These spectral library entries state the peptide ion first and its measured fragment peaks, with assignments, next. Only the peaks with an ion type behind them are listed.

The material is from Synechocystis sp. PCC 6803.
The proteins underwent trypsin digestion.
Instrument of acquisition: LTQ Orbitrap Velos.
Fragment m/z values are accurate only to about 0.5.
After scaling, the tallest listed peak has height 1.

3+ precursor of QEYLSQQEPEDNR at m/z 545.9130
175.1   0.03 <y1>
258.2   0.06 <b2>
289.3   0.04 <y2>
316.1   0.34 <y5++>
439.5   0.19 <b7++>
495.0   0.27 <b8-H2O++>
503.9   0.77 <b8++>
534.4   0.28 <b4>
603.4   0.03 <b5-H2O>
621.3   0.07 <b5>
630.3   1.00 <y5>
631.3   0.25 <y5 M+1>
749.4   0.13 <b6>
750.5   0.03 <b6 M+1>
759.4   0.12 <y6>
877.4   0.08 <b7>
878.5   0.02 <b7 M+1>
887.5   0.03 <y7>
989.5   0.02 <b8-NH3>
1006.5   0.11 <b8>
1007.5   0.06 <b8 M+1>
Confidence: 0.99

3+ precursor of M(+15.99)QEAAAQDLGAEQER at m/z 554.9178
373.9   0.06 <b7++>
402.0   0.16 <y7++>
431.5   0.26 <b8++>
459.5   0.09 <y8++>
488.0   0.66 <b9++>
516.4   0.82 <b10++>
543.0   0.26 <b11-H2O++>
561.3   0.14 <y4>
614.4   0.03 <y5-H2O>
615.4   0.03 <y5-NH3>
616.3   0.05 <b12++>
618.3   0.14 <b6>
619.4   0.04 <b6 M+1>
632.3   0.30 <y5>
633.3   0.08 <y5 M+1>
680.6   0.05 <b13++>
689.4   1.00 <y6>
690.3   0.31 <y6 M+1>
745.1   0.11 <b14++>
802.5   0.06 <y7>
803.5   0.02 <y7 M+1>
861.4   0.60 <b8>
862.5   0.24 <b8 M+1>
917.5   0.08 <y8>
918.6   0.04 <y8 M+1>
974.4   0.04 <b9>
975.4   0.02 <b9 M+1>
1102.5   0.02 <b11>
1103.4   0.01 <b11 M+1>
Confidence: 0.99

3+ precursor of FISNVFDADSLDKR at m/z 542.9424
233.2   0.09 <a2>
261.3   0.04 <b2>
525.2   0.16 <y9-NH3++ or y9-H2O++>
531.2   0.04 <y4>
534.0   0.11 <y9++>
640.6   0.03 <y11++>
684.0   1.00 <y12++>
740.5   0.05 <y13++>
Confidence: 0.99

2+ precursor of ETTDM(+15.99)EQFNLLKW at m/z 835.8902
333.5   0.50 <y2>
446.5   0.30 <y3>
447.5   0.05 <y3 M+1>
559.4   0.28 <y4>
576.4   0.10 <b5-H2O>
670.5   0.08 <y10++>
673.5   0.37 <y5>
674.6   0.10 <y5 M+1>
720.9   0.19 <y11++>
820.6   0.32 <y6>
821.6   0.13 <y6 M+1>
948.7   0.14 <y7>
949.7   0.09 <y7 M+1>
980.4   0.25 <b8-H2O>
998.4   0.08 <b8>
1077.6   0.13 <y8>
1078.7   0.08 <y8 M+1>
1112.5   0.14 <b9>
1113.5   0.05 <b9 M+1>
1207.6   0.71 <b10-H2O>
1208.6   0.50 <b10-H2O M+1>
1224.7   0.13 <y9>
1225.6   0.35 <b10>
1226.6   0.15 <b10 M+1>
1320.7   0.74 <b11-H2O>
1321.6   0.64 <b11-H2O M+1>
1338.6   1.00 <b11>
1339.7   0.55 <y10>
1440.8   0.04 <y11>
1466.8   0.06 <b12>
1467.8   0.05 <b12 M+1>
Confidence: 0.99